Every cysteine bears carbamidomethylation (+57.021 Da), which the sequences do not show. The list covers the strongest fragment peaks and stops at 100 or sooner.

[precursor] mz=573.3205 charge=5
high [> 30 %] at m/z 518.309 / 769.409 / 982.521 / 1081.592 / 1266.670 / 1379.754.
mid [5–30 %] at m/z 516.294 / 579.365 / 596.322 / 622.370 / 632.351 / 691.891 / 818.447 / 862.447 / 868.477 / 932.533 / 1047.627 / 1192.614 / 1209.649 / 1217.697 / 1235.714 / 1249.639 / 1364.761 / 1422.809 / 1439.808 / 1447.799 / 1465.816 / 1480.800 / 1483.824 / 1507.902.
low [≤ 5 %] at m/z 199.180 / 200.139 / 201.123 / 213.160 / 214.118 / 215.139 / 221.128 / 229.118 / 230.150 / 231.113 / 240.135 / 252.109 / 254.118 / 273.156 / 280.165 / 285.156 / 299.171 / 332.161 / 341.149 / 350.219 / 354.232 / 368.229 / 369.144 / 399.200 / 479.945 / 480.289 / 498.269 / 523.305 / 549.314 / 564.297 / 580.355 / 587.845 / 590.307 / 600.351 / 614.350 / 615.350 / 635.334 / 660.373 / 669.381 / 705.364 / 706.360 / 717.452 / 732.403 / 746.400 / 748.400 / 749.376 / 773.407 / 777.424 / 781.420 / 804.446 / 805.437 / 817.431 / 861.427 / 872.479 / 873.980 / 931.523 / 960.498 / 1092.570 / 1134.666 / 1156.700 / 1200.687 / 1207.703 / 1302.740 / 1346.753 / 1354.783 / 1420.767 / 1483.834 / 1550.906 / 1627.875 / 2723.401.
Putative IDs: unknown
Observed mass: 2861.566 Da

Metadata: Species sampled: Nematostella vectensis. The protease used was trypsin. Note that the instrument was Q Exactive. Processing: isotope clusters collapsed and converted to charge 1; other peaks left as measured.